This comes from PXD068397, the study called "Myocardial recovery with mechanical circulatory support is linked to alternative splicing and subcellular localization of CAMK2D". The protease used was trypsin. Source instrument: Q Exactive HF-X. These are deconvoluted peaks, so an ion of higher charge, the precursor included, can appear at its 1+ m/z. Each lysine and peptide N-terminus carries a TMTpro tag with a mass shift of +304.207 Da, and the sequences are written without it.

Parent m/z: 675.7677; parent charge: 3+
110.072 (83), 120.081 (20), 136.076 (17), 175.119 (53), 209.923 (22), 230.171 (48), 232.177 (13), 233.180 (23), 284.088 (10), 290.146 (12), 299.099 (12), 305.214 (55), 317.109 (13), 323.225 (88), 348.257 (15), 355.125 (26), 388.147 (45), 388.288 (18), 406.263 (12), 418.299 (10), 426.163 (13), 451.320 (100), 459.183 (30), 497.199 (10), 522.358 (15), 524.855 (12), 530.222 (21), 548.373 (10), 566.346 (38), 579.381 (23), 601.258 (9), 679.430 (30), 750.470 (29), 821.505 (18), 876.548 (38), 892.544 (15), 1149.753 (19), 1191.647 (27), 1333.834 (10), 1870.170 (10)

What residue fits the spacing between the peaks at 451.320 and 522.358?
Between the peaks lies a gap of 71.038, matching alanine (A), for which the residue mass is 71.037.

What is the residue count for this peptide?
11 residues long.

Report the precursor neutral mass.
From (m/z − 1.00728) × 3 we get 2024.281 Da.

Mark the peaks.
305.214 intact tag, 406.263 b1, 451.320 y1, 522.358 y2, 524.855 b4++, 579.381 y3, 876.548 y6, 1149.753 b5, 1333.834 b7

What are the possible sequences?
TKPLTPSIGAK (prob. 99%)

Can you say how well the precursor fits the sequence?
Taking 675.7678 as the calculated m/z, the error equals -0.1 ppm.